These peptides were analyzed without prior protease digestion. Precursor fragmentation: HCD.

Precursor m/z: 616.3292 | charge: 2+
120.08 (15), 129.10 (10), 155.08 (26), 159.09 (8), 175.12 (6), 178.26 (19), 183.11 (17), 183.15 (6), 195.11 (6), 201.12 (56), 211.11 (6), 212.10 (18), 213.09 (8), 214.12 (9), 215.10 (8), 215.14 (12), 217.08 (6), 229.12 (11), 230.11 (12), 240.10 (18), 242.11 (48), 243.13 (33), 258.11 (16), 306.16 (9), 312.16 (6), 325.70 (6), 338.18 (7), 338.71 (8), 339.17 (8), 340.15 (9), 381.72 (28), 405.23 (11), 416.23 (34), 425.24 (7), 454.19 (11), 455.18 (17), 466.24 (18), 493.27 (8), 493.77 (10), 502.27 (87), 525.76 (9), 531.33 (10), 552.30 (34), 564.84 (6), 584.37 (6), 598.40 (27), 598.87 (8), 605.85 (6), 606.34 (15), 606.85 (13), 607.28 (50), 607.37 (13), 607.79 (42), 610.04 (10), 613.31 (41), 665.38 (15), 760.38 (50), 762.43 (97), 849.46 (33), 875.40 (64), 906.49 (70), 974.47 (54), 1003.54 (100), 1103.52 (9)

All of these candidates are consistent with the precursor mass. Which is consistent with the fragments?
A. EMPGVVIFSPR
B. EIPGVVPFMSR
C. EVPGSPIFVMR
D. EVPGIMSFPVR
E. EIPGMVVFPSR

EVPGSPIFVMR, choice C. b and y ions matched: 2 for A, 2 for B, 13 for C, 7 for D and 2 for E.

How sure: near certain, 99%
What each peak is: {"120.08": "Imm-F", "155.08": "internal PG", "175.12": "y(1)", "201.12": "a(2)", "211.11": "b(2)-H2O", "229.12": "b(2)", "242.11": "internal PGS", "306.16": "y(2)", "339.17": "internal PGSP", "381.72": "y(6)++", "405.23": "y(3)", "416.23": "y(7)-H2O++", "425.24": "y(7)++", "493.27": "y(9)-H2O++", "493.77": "y(9)-H2O++ isotope", "502.27": "y(9)++", "552.30": "y(4)", "665.38": "y(5)", "762.43": "y(6)", "849.46": "y(7)", "906.49": "y(8)", "1003.54": "y(9)"}